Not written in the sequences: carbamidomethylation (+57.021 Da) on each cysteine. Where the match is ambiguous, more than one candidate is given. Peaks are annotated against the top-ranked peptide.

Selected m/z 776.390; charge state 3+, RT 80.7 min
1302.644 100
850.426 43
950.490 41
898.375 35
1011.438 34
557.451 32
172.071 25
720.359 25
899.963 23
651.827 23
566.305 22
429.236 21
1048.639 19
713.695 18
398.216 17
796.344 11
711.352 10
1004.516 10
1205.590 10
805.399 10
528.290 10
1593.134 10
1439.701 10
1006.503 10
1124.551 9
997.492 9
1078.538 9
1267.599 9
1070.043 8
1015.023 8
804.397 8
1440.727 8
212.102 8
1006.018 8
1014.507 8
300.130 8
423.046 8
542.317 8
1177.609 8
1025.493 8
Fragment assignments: [(172.071, "b1+"), (212.102, "PN internal"), (300.130, "b2+"), (398.216, "FIH internal"), (528.290, "y4+"), (651.827, "y11++"), (711.352, "y12-H2O++"), (720.359, "y12++"), (804.397, "y6+"), (850.426, "y14++"), (899.963, "y15++"), (950.490, "y16++"), (1004.516, "y8+"), (1006.018, "y17-NH3++"), (1014.507, "y17++"), (1070.043, "y18-NH3++"), (1078.538, "y18++"), (1205.590, "y10+"), (1302.644, "y11+"), (1439.701, "y12+")]
Plausible peptides:
#1 [Carbamyl]-QQQTVFIHPNSSLFEQQPR | almost certain, 99%
Molecular formula: C102H155N31O32 | Calculated monoisotopic mass: 2326.1454 Da | Share of listed intensity explained: 58% | Bonds covered: 11 of 18 | Protein's organism: Homo sapiens | Neutral mass: 2326.148 Da | Order not shown by the fragments: F6-I7, N10-S11, S12-L13, F14-E15, Q16-R19

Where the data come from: The sample material stems from Homo sapiens. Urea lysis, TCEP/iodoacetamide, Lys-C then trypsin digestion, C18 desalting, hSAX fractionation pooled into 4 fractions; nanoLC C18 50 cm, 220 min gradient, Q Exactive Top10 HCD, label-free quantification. Conditions of this sample: strain: NB4; material: cells; medium: RPMI-1640; method: label-free nanoLC-MS/MS, Q Exactive, Top10 HCD. Protein digestion was performed with trypsin. Fragmented by HCD.